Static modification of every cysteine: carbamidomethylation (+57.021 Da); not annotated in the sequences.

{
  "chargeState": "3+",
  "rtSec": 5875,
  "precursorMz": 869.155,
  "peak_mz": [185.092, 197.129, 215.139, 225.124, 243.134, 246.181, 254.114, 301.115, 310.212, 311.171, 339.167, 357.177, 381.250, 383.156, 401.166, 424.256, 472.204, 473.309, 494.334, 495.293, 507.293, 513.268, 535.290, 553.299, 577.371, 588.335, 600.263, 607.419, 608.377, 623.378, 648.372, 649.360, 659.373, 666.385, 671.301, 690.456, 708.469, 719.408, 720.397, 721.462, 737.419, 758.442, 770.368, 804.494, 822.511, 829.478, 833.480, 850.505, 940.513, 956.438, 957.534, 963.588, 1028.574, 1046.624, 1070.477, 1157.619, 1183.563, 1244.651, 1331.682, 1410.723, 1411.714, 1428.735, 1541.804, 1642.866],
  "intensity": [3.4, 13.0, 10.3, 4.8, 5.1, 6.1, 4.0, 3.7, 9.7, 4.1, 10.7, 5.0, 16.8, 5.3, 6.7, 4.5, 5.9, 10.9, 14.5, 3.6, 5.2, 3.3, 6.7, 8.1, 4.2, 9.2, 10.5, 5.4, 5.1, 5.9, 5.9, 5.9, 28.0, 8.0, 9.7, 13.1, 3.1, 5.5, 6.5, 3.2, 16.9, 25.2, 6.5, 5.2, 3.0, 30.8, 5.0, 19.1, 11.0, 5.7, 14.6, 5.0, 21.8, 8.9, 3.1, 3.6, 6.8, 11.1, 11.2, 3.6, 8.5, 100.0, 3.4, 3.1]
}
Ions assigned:
  246.18 y2
  473.31 y4
  588.34 y5
  659.37 y6
  758.44 y7
  829.48 y8
  957.53 y9
  1028.57 y10
  1157.62 y11
  1244.65 y12
  1331.68 y13
  1428.74 y14
  1642.87 y16
  243.13 b2
  357.18 b3
  553.30 b5
  666.39 b6
  737.42 b7
  850.51 b8
  963.59 b9
  940.51 y9-NH3
  1410.72 y14-H2O
  1411.71 y14-NH3
  225.12 b2-H2O
  339.17 b3-H2O
  535.29 b5-H2O
  648.37 b6-H2O
  649.36 b6-NH3
  719.41 b7-H2O
  720.40 b7-NH3
  833.48 b8-NH3
  1046.62 b10-H2O
  215.14 a2
  822.51 a8
  185.09 internal PS
  197.13 internal PV
  301.12 internal ADN
  310.21 internal PVI
  311.17 internal NPV
  381.25 internal PVIA
  401.17 internal PSSE
  424.26 internal LNPV
  472.20 internal PSSEA
  494.33 internal PVIAL
  600.26 internal PSSEAQ
  607.42 internal PVIALL
Rank 1: ELNPVIALLTLPSSEAQAVADNIVK
Probability: 99%
Modified residues: none
Formula: C116H197N29O38
Calculated mass: 2604.4374 Da
Backbone bonds with an ion: 19 of 24
Precursor neutral mass: 2604.443 Da
Residues the ladder does not order: E1-L2, P4-V5, T10-L11, N22-I23, V24-K25

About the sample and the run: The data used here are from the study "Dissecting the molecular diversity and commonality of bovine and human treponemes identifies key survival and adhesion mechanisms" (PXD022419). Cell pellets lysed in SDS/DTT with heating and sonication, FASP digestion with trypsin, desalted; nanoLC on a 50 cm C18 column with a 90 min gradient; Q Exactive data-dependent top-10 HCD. The sample: organism: Treponema phagedenis; material: cell pellet. Enzyme used for proteolysis: trypsin. What were the spectra measured on? Q Exactive.